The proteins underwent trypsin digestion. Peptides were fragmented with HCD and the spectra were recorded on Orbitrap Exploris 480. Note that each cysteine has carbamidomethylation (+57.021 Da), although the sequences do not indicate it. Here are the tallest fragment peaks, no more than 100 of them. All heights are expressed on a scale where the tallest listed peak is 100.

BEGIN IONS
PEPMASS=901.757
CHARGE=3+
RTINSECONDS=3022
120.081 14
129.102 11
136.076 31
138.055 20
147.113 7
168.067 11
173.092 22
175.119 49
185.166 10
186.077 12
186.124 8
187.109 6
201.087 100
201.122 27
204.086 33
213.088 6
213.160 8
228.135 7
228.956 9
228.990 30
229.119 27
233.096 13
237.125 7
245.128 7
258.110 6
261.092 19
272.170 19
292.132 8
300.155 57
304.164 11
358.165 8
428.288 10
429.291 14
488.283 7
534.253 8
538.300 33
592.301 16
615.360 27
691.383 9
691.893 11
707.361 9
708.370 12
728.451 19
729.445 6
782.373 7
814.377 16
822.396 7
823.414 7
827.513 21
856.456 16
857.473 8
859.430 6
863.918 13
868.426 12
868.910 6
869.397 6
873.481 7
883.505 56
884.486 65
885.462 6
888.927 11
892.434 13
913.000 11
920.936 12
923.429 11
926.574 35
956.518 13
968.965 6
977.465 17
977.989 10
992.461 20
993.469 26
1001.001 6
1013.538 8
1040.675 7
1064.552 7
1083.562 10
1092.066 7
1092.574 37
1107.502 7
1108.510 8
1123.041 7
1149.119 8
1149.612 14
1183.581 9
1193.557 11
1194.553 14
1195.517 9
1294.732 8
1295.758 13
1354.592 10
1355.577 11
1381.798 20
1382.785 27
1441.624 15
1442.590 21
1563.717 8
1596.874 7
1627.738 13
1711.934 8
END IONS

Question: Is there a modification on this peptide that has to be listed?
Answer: Yes - oxidation on M18.

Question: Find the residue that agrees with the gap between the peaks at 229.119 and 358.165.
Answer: The step is 129.046; glutamate (E) has residue mass 129.043 and matches it.

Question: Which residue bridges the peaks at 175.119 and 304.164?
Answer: The match is glutamate (E): gap 129.045, residue mass 129.043.

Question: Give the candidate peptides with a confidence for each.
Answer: {"VEETYQLNVGGNTDFLNM(ox)KTEER": "99%"}

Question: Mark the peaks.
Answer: y1 at 175.119 | immonium Y at 136.076 | a2 at 201.122 | b2 at 229.119 | b8 at 977.465 | y9++ at 592.301 | y14++ at 814.377 | immonium F at 120.081 | y14 at 1627.738 | y15++ at 863.918 | y16++ at 920.936 | y7 at 923.429 | y2 at 304.164 | y9 at 1183.581 | b3 at 358.165 | y4 at 534.253 | y19++ at 1123.041 | y17-NH3++ at 968.965 | y7-CH4SO at 859.430

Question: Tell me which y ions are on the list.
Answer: y1, y2, y4, y7, y9, y14, y15, y16 and y19.

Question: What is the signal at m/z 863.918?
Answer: The ion y15++ accounts for m/z 863.918: the last 15 residues (VGGNTDFLNMKTEER), charge 2+.

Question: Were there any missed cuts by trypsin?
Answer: 1, on the C-terminal side of K19.

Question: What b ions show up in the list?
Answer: b2, b3 and b8.